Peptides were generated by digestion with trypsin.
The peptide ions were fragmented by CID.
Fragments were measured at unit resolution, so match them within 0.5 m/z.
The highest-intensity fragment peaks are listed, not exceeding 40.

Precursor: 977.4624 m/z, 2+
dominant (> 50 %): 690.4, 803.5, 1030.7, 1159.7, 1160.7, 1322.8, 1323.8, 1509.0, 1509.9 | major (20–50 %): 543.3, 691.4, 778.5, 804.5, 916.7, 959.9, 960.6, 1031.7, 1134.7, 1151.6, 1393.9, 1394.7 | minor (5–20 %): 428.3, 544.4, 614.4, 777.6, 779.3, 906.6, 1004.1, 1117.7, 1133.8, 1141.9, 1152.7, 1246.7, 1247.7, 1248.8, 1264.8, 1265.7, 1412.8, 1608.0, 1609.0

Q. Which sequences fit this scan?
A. MNTVDAYENLLFDC[+57.0215]LK[+8.0142] 0.99

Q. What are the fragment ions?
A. 428.3 b4-H2O or y3, 543.3 y4, 614.4 b6-H2O, 690.4 y5, 691.4 y5 M+1, 777.6 b7-H2O, 778.5 b7-NH3, 779.3 b7-NH3 M+1, 803.5 y6, 804.5 y6 M+1, 906.6 b8-H2O, 916.7 y7, 1030.7 y8, 1031.7 y8 M+1, 1151.6 b10, 1152.7 b10 M+1, 1159.7 y9, 1160.7 y9 M+1, 1246.7 b11-H2O, 1247.7 b11-NH3, 1248.8 b11-NH3 M+1, 1264.8 b11, 1265.7 b11 M+1, 1322.8 y10, 1323.8 y10 M+1, 1393.9 y11, 1394.7 b12-NH3, 1509.0 y12, 1509.9 y12 M+1, 1608.0 y13, 1609.0 y13 M+1

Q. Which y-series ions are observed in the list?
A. y4, y5, y6, y7, y8, y9, y10, y11, y12 and y13.

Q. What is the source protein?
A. Glucose-6-phosphate 1-dehydrogenase (zwf, A0A0H3KGM7), residues 417 to 432.

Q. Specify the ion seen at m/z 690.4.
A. The peak at m/z 690.4 is y5: the last 5 residues (FDCLK), charge 1+.